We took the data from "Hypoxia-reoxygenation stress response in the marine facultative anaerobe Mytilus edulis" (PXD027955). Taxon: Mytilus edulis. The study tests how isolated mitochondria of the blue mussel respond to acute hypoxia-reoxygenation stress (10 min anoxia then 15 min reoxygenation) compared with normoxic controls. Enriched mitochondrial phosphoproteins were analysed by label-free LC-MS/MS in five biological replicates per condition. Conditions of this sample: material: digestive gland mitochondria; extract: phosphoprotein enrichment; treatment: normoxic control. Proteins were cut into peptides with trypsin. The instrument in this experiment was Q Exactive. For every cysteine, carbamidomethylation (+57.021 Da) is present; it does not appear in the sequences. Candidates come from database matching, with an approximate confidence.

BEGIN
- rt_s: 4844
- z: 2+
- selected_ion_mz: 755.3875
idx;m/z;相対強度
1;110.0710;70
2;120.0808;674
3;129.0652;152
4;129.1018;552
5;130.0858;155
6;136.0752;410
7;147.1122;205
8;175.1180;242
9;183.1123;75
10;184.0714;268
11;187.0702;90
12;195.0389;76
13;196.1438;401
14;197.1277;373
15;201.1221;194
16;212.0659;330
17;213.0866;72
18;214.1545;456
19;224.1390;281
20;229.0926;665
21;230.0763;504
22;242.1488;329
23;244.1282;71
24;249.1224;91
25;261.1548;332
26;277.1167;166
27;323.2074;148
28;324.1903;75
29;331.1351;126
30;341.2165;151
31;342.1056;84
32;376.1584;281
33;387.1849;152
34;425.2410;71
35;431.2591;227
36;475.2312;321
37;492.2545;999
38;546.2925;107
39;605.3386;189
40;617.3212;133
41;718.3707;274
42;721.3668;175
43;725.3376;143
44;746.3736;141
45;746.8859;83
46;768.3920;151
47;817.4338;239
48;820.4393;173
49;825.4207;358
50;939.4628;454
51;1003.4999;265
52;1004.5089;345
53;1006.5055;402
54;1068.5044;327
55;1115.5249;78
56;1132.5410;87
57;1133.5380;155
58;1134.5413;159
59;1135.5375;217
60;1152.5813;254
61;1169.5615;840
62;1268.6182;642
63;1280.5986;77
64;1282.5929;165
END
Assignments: 175.1180 [y1 +R]; 492.2545 [y4 +PGY]; 605.3386 [y5 +I]; 825.4207 [y7 +GY]; 939.4628 [y8 +N]; 1068.5044 [y9 +E]; 1169.5615 [y10 +T]; 1268.6182 [y11 +V]; 242.1488 [b2 +QL]; 341.2165 [b3 +V]; 475.2312 [y4-NH3]; 224.1390 [b2-H2O]; 323.2074 [b3-H2O]; 324.1903 [b3-NH3]; 425.2410 [b4-NH3]; 725.3376 [b7-NH3]; 214.1545 [a2]; 746.3736 [precursor-H2O(2+)]; 183.1123 [int. VT-H2O]; 201.1221 [int. VT]; 136.0752 [imm Y]
Interpretation: QLVTENGYIPGYR
Posterior probability: 0.99
Elemental formula: C68H104N18O21; Precursor mass error: -1.3 ppm; Share of listed intensity explained: 41%; Cleavages seen: 8 of 12; Protein's organism: Mytilus edulis; Measured neutral mass: 1508.760 Da; Stretches of unproven order: Q1-L2, G7-Y8, P10-Y12